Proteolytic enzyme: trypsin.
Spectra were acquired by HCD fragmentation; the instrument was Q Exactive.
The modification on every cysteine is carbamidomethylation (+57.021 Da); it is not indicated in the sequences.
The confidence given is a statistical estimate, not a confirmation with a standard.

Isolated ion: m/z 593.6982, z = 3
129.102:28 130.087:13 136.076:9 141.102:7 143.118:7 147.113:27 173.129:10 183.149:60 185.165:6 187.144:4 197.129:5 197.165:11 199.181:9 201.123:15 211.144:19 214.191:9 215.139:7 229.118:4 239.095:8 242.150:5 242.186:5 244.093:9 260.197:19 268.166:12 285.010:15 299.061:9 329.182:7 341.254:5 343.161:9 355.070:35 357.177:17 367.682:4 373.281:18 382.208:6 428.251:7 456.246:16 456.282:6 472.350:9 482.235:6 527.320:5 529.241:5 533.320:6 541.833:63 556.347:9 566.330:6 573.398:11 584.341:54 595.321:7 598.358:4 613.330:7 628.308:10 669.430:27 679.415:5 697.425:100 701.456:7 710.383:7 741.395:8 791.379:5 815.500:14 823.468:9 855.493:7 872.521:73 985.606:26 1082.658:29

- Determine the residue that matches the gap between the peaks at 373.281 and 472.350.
  The two peaks differ by 99.069; this matches valine (V), residue mass 99.068.

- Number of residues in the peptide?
  17 residues.

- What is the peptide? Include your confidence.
  1) KIVDAGIPLGNQTVLLK (confident)

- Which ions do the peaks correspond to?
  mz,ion
147.113,y1
260.197,y2
373.281,y3
187.144,y3 2+
472.350,y4
573.398,y5
701.456,y6
815.500,y7
872.521,y8
985.606,y9
1082.658,y10
541.833,y10 2+
242.186,b2
341.254,b3
456.282,b4
527.320,b5
584.341,b6
697.425,b7
129.102,y1-H2O
130.087,y1-NH3
855.493,y8-NH3
428.251,y8-NH3 2+
533.320,y10-NH3 2+
566.330,b6-H2O
679.415,b7-H2O
214.191,a2
556.347,a6
669.430,a7
173.129,internal TV-CO
183.149,internal IP-CO
201.123,internal TV
211.144,internal IP
242.150,internal AGI
244.093,internal DAG
268.166,internal GIP
329.182,internal QTV
343.161,internal VDAG
357.177,internal DAGI
382.208,internal PLGN

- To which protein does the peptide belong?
  L-lysine 2,3-aminomutase (kamA2, L7VP84, Thermoclostridium stercorarium), residues 248 to 264.

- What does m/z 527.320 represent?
  Identity of m/z 527.320: b5 - the first 5 residues (KIVDA), charge 1+.